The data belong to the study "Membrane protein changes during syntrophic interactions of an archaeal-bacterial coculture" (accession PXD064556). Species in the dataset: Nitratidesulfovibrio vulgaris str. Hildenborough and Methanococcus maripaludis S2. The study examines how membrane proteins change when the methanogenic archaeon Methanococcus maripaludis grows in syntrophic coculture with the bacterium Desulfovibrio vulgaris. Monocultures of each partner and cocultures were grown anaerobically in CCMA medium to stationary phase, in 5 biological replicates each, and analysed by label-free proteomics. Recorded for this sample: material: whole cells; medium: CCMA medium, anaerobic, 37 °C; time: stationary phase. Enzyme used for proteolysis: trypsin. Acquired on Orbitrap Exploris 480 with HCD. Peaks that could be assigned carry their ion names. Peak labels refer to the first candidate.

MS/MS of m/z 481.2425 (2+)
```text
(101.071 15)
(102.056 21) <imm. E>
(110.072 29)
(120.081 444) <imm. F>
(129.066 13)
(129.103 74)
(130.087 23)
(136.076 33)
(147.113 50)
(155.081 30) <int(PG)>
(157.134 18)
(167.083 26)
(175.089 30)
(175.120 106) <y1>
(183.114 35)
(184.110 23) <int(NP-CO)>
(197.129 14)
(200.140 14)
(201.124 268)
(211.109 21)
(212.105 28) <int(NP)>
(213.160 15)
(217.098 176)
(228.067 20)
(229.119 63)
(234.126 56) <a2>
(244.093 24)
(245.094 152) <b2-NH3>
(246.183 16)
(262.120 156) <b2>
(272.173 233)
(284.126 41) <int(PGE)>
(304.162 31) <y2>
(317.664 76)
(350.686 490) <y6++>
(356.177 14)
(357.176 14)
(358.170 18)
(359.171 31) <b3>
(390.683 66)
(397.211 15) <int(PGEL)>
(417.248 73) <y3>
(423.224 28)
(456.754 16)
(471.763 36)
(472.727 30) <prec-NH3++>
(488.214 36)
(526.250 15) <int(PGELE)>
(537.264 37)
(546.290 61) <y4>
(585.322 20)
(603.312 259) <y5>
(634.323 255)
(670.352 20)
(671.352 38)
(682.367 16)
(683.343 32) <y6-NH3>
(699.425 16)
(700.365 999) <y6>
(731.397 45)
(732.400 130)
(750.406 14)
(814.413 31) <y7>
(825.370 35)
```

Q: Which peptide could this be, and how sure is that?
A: FNPGELER
How sure: almost certain
Alternatives: nothing close

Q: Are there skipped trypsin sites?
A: Count: 0.